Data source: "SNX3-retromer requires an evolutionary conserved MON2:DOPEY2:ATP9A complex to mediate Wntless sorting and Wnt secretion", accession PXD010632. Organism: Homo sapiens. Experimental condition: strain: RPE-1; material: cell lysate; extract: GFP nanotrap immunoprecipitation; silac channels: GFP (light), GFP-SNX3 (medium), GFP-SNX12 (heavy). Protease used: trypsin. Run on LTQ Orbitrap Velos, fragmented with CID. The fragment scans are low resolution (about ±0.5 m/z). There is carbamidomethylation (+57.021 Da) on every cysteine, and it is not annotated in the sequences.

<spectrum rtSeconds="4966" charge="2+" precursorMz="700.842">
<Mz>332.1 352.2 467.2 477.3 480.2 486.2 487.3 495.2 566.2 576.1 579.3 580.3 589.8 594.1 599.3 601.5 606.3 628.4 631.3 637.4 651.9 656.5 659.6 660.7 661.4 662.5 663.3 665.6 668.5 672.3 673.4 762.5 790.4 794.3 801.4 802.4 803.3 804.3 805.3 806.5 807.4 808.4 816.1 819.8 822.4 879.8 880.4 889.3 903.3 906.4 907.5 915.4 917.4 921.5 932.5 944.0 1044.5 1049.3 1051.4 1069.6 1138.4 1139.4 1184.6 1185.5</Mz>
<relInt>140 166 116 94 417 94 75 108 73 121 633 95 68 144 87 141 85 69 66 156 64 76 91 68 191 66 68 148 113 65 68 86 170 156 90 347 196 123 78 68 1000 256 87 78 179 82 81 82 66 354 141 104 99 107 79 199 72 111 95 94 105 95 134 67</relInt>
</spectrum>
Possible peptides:
  SEDYVDIVQGNR[Label:13C(6)] (99%)
PTMs: a heavy SILAC label on R12
Chemical formula: C52[13C]6H91N17O23
Monoisotopic mass: 1399.6675 Da
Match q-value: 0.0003
Protein match: Procollagen-lysine,2-oxoglutarate 5-dioxygenase 2 (PLOD2, O00469)
Taxon: Homo sapiens
Fragment assignments: [(332.1, "b3"), (352.2, "y3"), (467.2, "a4"), (480.2, "y4"), (495.2, "b4"), (566.2, "a5"), (579.3, "y5"), (580.3, "y5 M+1"), (594.1, "b5"), (794.3, "a7"), (807.4, "y7"), (808.4, "y7 M+1"), (822.4, "b7"), (903.3, "b8-18"), (906.4, "y8"), (907.5, "y8 M+1"), (921.5, "b8"), (1049.3, "b9"), (1069.6, "y9"), (1184.6, "y10"), (1185.5, "y10 M+1")]